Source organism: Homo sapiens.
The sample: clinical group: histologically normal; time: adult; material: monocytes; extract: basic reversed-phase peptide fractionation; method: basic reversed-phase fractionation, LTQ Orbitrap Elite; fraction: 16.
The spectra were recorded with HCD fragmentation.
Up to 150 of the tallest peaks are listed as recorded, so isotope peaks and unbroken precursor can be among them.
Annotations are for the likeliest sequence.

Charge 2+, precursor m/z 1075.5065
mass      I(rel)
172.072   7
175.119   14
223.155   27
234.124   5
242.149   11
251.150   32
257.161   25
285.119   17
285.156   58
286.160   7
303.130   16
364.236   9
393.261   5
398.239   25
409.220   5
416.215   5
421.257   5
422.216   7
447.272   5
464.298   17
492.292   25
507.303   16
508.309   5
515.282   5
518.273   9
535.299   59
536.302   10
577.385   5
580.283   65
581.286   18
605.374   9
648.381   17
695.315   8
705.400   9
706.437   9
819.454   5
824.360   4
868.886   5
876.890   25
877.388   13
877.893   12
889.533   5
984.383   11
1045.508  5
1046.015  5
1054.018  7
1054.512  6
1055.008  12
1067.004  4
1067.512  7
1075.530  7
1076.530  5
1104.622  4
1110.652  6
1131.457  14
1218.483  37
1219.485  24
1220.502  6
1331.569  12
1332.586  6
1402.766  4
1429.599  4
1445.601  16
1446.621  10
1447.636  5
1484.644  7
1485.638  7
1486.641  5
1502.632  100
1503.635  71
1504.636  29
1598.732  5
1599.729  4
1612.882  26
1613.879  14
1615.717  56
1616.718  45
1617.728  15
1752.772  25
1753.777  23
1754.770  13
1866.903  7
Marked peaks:
ion	m/z
y(1)	175.12
y(3)	409.22
y(5)	580.28
y(6)	695.32
y(7)	824.36
y(8)	984.38
y(9)	1131.46
y(10)	1218.48
y(11)	1331.57
y(12)	1445.60
y(13)	1502.63
y(14)	1615.72
y(15)	1752.77
y(15)^2	876.89
b(2)	172.07
b(3)	285.16
b(4)	398.24
b(5)	535.30
b(6)	648.38
b(7)	705.40
b(8)	819.45
a(3)	257.16
a(5)	507.30
p-NH3^2	1067.00
LH-CO internal	223.16
LH internal	251.15
ILH internal	364.24
GILH internal	421.26
HLGN internal	422.22
b(3) iso1	286.16
a(5) iso1	508.31
b(5) iso1	536.30
y(5) iso1	581.29
y(15)^2 iso1	877.39
y(15)^2 iso2	877.89
p-NH3^2 iso1	1067.51
y(10) iso1	1219.49
y(13) iso1	1503.64
y(13) iso2	1504.64
y(14) iso1	1616.72
y(14) iso2	1617.73
y(15) iso1	1753.78
y(15) iso2	1754.77
Candidate peptides:
* [Carbamyl]-AGILHLGNISFC[Carbamidomethyl]EDGNYAR, probability 99%
Formula: C92H140N28O30S | Precursor error: -1.2 ppm | Share of listed intensity explained: 76% | Source protein: Unconventional myosin-If (MYO1F, O00160) | Position in protein: 278-296 | Taxon: Homo sapiens | Neutral mass: 2148.998 Da